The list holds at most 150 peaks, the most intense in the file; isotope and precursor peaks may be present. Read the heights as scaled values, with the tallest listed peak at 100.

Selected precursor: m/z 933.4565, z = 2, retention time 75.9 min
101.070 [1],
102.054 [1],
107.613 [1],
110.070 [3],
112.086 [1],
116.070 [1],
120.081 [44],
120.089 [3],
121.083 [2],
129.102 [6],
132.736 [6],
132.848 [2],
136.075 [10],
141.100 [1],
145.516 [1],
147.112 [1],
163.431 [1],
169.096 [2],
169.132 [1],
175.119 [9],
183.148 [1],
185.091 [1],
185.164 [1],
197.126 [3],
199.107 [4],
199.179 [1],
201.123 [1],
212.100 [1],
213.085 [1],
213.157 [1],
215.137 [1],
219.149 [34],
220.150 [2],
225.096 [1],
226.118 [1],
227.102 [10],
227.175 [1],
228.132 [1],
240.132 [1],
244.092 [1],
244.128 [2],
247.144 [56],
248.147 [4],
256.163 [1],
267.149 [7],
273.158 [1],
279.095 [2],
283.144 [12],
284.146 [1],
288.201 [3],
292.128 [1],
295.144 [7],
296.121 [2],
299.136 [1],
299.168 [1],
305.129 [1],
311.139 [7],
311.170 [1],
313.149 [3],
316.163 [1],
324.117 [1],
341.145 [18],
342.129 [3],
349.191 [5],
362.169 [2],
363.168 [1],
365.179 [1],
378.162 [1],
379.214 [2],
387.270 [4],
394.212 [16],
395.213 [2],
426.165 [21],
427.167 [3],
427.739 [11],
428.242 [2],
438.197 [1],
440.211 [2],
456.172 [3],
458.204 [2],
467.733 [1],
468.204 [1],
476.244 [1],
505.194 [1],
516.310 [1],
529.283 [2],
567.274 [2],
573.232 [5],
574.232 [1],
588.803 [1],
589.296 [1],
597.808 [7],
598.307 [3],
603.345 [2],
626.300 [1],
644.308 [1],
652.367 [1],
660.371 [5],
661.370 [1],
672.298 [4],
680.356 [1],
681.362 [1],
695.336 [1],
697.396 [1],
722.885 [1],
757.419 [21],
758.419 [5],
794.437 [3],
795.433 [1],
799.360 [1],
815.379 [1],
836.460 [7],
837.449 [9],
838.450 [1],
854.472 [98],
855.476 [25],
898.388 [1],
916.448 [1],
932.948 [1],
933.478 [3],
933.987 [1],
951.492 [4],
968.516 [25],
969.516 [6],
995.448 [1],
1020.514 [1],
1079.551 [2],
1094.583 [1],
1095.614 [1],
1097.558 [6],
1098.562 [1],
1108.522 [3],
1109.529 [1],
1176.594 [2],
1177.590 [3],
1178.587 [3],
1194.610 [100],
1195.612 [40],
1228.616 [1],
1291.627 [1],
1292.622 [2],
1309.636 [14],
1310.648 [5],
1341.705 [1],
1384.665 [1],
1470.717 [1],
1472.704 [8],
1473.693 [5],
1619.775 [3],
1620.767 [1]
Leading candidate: VFFYDPENPPGSEVLR 0.99
Precursor error: -0.6 ppm
Explained intensity: 87%
Cleavages seen: 14 of 15
Protein match: Paraoxonase (PON1, A0A4X1TW19)
Residues: 291-306
Measured neutral mass: 1864.898 Da
Residues the ladder does not order: V1-F2
Explained peaks: 102.054 is imm E, 112.086 is imm R-NH3, 120.081 is imm F, 121.083 is imm F isotope, 136.075 is imm Y, 175.119 is y1, 185.091 is int DP-CO, 199.107 is int PE-CO, 212.100 is int NP, 213.085 is int DP, 219.149 is a2, 220.150 is a2 isotope, 227.102 is int PE, 244.092 is int EN, 247.144 is b2, 248.147 is b2 isotope, 267.149 is int FF-CO, 279.095 is int YD, 283.144 is int FY-CO, 284.146 is int FY-CO isotope, 288.201 is y2, 295.144 is int FF, 311.139 is int FY, 324.117 is int DPE-H2O, 341.145 is int PEN, 342.129 is int DPE, 387.270 is y3, 394.212 is b3, 395.213 is b3 isotope, 426.165 is int FYD, 427.167 is int FYD isotope, 427.739 is y8++, 428.242 is y8++ isotope, 438.197 is int PENP, 456.172 is int DPEN, 458.204 is int FFY, 476.244 is y9-NH3++, 505.194 is int YDPE, 516.310 is y4, 567.274 is int PPGSEV, 573.232 is int FFYD, 574.232 is int FFYD isotope, 588.803 is y11-H2O++, 589.296 is y11-NH3++, 597.808 is y11++, 598.307 is y11++ isotope, 603.345 is y5, 644.308 is a5, 660.371 is y6, 661.370 is y6 isotope, 672.298 is b5, 757.419 is y7, 758.419 is y7 isotope, 836.460 is y8-H2O, 837.449 is y8-NH3, 838.450 is y8-NH3 isotope, 854.472 is y8, 855.476 is y8 isotope, 898.388 is b7, 951.492 is y9-NH3, 968.516 is y9, 969.516 is y9 isotope, 1079.551 is y10-H2O, 1097.558 is y10, 1098.562 is y10 isotope, 1176.594 is y11-H2O, 1177.590 is y11-NH3, 1178.587 is y11-NH3 isotope, 1194.610 is y11, 1195.612 is y11 isotope, 1291.627 is y12-H2O, 1309.636 is y12, 1310.648 is y12 isotope, 1472.704 is y13, 1619.775 is y14, 1620.767 is y14 isotope

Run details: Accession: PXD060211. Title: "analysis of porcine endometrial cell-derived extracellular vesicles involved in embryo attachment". Taxon: Sus scrofa domesticus. Experimental condition: strain: primary endometrial cells; material: extracellular vesicles from cell culture medium; medium: DMEM without fetal bovine serum. Enzymatic digestion was performed using trypsin. Measurements were performed with Q Exactive as the instrument.